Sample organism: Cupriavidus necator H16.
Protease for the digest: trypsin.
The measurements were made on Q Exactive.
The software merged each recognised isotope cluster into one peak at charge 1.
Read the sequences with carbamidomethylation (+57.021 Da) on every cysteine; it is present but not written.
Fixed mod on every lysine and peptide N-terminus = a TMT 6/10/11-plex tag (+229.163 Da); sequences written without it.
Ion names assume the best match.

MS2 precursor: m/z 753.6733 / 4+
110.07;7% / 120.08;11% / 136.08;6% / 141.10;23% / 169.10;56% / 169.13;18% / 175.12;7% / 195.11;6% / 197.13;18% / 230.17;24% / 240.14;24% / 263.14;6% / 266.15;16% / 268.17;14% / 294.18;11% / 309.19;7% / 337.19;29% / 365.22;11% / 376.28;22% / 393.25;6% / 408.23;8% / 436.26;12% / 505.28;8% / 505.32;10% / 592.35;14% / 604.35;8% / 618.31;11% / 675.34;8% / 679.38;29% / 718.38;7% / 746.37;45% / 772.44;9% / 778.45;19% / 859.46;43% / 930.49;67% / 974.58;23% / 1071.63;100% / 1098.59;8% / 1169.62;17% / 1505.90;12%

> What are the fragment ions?
376.28: y1, 505.32: y2, 592.35: y3, 679.38: y4, 778.45: y5, 974.58: y7, 1071.63: y8, 618.31: b3, 675.34: b4, 746.37: b5, 859.46: b6, 930.49: b7, 1098.59: b9, 1169.62: b10, 718.38: a5, 141.10: AP-CO internal, 169.10: AP internal, 169.13: PV-CO internal, 195.11: PP internal, 197.13: PV internal, 240.14: APA internal, 266.15: PAP internal, 268.17: APV internal, 294.18: PPV internal, 337.19: PAAP internal, 365.22: PAPV internal, 393.25: PPVV internal, 408.23: PAAPA internal, 436.26: PAPVA internal, 505.28: PAAPAP internal, 230.17: intact tag

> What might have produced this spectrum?
#1 LCDGALAPAAPAPAPAPVAPPVVSSEK - very high, 99%